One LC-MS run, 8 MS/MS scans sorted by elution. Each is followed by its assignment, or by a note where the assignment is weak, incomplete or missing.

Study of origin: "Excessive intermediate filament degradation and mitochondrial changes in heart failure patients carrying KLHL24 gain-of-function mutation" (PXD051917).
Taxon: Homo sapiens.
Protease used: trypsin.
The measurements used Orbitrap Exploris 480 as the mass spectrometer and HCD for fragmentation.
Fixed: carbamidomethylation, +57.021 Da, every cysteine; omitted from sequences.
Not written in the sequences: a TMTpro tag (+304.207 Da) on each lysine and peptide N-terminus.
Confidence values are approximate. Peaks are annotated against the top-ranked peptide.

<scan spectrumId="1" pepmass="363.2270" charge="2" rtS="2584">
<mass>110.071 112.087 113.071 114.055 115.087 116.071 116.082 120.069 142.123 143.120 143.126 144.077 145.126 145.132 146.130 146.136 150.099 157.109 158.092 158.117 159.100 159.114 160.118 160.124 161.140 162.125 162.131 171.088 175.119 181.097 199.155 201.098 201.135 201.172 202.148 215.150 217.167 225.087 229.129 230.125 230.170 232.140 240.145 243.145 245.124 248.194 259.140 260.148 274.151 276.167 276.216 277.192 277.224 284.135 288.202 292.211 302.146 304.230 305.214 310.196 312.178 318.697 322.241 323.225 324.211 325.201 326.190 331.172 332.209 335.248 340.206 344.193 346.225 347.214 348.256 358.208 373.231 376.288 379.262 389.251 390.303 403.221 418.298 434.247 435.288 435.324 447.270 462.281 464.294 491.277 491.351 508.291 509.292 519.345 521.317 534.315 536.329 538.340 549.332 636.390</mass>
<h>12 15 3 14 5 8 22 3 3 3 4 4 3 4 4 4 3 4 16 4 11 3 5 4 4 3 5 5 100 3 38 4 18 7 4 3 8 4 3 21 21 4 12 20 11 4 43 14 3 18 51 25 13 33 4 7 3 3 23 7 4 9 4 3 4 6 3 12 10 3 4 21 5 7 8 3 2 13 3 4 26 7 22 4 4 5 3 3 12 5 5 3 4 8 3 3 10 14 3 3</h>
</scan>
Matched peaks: nothing assigned
Proposed sequence: unassigned

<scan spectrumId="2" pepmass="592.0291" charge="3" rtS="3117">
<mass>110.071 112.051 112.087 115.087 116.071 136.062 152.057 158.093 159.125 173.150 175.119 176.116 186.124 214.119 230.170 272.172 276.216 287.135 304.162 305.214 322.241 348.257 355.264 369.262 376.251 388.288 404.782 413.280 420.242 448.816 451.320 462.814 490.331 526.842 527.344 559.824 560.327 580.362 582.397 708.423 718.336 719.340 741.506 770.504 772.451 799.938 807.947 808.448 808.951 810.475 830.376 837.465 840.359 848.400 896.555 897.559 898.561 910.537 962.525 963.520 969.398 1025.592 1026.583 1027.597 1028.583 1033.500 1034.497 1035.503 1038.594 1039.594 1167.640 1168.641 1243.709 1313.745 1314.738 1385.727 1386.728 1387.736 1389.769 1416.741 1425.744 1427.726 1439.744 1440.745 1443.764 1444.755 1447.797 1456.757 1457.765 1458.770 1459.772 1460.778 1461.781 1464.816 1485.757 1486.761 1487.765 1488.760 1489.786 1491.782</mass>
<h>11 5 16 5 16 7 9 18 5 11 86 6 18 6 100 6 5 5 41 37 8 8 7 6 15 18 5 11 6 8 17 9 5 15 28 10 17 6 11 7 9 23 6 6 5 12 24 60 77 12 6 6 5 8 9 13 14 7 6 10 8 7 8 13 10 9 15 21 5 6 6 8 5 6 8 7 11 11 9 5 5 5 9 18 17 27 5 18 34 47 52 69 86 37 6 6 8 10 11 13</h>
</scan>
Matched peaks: nothing assigned
Proposed sequence: unidentified

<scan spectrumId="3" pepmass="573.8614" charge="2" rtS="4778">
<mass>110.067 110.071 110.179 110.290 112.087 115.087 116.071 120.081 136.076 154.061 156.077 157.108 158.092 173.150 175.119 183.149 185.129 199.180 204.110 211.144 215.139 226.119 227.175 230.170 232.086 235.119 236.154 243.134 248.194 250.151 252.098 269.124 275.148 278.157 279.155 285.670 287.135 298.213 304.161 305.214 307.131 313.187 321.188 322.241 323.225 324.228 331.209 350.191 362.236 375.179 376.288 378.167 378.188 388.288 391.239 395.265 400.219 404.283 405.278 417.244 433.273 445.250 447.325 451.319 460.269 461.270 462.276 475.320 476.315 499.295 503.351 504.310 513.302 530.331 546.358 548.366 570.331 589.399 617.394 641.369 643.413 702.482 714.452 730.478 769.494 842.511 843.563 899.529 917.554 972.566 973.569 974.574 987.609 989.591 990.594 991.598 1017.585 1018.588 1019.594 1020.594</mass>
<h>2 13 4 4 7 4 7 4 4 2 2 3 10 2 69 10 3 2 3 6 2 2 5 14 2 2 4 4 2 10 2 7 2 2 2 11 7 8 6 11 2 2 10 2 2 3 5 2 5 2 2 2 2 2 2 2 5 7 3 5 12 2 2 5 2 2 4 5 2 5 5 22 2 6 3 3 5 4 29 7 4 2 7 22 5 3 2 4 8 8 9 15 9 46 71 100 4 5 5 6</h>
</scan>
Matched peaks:
112.087,R-NH3 immonium
157.108,y1-H2O
158.092,y1-NH3
175.119,y1
287.135,y2-NH3
298.213,internal ALL
304.161,y2
305.214,whole tag
400.219,y3-NH3
405.278,a1
417.244,y3
433.273,b1
476.315,a2
504.310,b2
513.302,y4-NH3
530.331,y4
589.399,a3
617.394,b3
643.413,y5
702.482,a4
714.452,y6
730.478,b4
843.563,b5
Proposed sequence: QALLIER (prob. 0.90)
Calculated monoisotopic mass: 1145.7093 Da
Bonds covered: 6 of 6

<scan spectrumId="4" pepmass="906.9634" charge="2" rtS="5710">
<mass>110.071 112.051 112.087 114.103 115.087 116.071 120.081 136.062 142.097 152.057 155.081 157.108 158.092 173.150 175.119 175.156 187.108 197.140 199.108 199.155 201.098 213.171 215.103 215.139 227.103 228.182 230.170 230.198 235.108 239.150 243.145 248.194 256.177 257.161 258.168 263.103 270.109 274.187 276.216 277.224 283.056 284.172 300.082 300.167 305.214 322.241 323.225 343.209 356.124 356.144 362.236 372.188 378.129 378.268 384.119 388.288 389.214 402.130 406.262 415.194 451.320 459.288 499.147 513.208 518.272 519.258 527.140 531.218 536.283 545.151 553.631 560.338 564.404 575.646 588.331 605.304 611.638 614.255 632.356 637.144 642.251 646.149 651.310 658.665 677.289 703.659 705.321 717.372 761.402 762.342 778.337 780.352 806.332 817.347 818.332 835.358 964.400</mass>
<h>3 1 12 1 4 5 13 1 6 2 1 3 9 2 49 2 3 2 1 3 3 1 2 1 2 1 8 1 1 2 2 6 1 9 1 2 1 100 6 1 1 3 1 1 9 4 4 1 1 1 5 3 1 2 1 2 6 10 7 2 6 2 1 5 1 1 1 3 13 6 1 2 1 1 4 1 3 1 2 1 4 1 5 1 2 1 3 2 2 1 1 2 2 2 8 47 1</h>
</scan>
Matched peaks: nothing assigned
Proposed sequence: unknown

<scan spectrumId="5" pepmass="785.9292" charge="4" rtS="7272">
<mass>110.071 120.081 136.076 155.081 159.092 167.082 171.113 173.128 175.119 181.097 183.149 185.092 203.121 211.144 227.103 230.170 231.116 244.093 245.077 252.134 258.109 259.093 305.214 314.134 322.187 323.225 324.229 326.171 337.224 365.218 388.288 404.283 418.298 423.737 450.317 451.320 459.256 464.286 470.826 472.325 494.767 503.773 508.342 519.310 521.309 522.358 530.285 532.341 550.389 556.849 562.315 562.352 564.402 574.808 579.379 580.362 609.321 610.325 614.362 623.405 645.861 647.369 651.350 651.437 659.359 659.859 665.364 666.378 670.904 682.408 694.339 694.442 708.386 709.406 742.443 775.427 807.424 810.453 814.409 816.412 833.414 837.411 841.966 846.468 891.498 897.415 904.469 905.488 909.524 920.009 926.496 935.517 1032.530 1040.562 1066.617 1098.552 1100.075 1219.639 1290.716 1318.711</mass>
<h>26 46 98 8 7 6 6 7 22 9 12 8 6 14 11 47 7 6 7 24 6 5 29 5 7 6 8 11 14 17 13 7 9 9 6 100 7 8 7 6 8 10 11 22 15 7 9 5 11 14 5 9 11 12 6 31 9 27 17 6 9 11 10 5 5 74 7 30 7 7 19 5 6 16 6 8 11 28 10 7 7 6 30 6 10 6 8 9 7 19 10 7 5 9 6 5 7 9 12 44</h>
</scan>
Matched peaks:
136.076,Y immonium
252.134,internal PPG
305.214,whole tag
365.218,internal AVPP
451.320,y1
464.286,internal PPGLV
521.309,internal PPGLVG
562.352,y2-H2O
574.808,b7++
580.362,y2
610.325,b8++
651.350,b9-NH3++
659.859,b9++
708.386,b10++
709.406,y3
810.453,y4
841.966,b13++
891.498,b14++
909.524,y5
920.009,b15++
1040.562,y6
1219.639,b8
1290.716,a9
1318.711,b9
Proposed sequence: CLRGEEVAVPPGLVGYVMVTEEK (prob. 0.99)
Calculated monoisotopic mass: 3139.6907 Da
Bonds covered: 13 of 22

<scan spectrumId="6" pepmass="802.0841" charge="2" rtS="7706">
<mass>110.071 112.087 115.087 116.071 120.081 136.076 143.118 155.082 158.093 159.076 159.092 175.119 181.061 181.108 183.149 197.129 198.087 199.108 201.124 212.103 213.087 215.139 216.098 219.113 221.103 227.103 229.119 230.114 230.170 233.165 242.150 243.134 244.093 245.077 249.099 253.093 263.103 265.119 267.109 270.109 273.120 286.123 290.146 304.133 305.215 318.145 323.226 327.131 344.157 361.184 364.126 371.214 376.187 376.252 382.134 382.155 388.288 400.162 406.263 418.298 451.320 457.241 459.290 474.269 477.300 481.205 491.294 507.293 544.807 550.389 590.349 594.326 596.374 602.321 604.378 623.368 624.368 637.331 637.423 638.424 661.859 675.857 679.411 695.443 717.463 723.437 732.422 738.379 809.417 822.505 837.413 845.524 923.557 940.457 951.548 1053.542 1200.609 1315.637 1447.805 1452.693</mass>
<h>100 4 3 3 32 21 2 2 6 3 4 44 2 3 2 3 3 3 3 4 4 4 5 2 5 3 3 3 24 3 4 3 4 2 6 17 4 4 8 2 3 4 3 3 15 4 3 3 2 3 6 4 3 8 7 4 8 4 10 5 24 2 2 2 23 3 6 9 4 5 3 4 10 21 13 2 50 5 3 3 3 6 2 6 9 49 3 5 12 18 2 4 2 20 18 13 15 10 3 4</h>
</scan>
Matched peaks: nothing assigned
Proposed sequence: unassigned

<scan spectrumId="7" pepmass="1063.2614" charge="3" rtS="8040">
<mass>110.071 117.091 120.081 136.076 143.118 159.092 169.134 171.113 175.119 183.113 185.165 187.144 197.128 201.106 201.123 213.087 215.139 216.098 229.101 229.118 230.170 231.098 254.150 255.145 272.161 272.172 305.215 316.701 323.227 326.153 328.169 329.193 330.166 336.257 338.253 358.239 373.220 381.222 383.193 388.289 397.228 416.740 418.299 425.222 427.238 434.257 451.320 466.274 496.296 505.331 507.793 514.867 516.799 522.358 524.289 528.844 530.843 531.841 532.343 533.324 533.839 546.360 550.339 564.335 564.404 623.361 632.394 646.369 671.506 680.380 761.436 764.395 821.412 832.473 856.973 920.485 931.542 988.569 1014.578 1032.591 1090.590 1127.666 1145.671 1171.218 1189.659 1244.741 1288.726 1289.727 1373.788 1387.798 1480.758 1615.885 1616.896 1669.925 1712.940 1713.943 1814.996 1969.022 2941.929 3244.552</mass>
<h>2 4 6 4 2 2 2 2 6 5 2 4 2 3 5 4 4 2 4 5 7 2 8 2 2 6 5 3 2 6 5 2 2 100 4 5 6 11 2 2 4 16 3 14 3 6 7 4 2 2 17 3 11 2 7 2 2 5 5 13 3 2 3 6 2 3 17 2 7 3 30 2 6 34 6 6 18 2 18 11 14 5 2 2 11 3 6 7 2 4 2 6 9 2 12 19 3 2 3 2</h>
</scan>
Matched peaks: nothing assigned
Proposed sequence: unidentified
Part of the spectrum fits: EVVEAVTIVETPPMVVVGIVGYVETPR [z=3] - y1 175.119, y2 272.172, y3 373.220, b2 533.324, b3 632.394, b4 761.436, y6 764.395, y7 821.412, b5 832.473, y8 920.485, b6 931.542, b7 1032.591, y10 1090.590, b8 1145.671, y11 1189.659, b9 1244.741, y12 1288.726, b10 1373.788, y13 1387.798, y15 1615.885, y16 1712.940

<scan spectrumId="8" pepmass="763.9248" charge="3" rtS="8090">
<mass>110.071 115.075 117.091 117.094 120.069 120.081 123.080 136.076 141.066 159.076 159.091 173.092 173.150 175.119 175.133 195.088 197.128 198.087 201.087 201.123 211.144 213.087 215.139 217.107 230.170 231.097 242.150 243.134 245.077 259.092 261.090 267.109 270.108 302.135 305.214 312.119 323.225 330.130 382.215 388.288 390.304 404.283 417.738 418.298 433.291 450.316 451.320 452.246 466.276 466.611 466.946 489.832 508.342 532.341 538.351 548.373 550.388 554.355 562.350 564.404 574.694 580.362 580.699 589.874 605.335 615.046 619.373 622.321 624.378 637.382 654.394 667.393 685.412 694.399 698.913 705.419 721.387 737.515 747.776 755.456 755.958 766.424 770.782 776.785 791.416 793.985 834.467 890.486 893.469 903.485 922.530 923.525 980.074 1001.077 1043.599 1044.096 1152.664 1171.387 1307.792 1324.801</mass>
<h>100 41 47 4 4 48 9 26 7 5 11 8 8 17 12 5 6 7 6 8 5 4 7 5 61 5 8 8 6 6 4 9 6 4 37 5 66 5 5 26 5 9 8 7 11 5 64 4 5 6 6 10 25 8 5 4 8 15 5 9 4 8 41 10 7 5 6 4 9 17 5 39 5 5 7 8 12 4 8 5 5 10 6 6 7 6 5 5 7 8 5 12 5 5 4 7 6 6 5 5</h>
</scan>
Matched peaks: nothing assigned
Proposed sequence: not identified